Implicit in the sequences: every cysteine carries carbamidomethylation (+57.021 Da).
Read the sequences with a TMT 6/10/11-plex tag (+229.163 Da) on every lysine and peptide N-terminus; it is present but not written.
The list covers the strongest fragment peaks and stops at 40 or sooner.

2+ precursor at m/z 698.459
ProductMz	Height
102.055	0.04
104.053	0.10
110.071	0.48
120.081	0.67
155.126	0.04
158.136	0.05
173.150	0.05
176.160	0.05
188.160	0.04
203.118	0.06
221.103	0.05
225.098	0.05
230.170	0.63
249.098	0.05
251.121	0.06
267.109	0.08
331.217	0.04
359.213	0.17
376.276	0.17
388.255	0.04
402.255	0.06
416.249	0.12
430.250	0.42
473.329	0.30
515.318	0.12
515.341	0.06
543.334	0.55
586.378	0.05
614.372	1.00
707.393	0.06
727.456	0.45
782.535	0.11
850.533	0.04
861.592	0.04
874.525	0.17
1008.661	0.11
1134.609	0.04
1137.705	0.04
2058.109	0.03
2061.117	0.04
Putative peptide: WVVPVLPK
Confidence in the match: 90%
Modified residues: only the fixed ones; Theoretical neutral mass: 1394.9055 Da; Bonds covered: 5 of 7; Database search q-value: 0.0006; Observed mass: 1394.903 Da
Fragment annotation: tag ion 230.170 | y1+ 376.276 | a1+ 388.255 | b1+ 416.249 | y2+ 473.329 | b2+ 515.318 | y5+ 782.535

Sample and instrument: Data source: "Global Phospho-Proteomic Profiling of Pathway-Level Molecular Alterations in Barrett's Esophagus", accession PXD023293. Sampled organism(s): Homo sapiens. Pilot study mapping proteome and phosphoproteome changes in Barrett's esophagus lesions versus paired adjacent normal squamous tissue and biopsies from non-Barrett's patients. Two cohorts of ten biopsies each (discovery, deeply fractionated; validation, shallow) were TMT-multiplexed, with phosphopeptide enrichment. Proteolysis was carried out with trypsin. MS used: Q Exactive HF-X. Note that fragments of known charge are reported as if singly charged.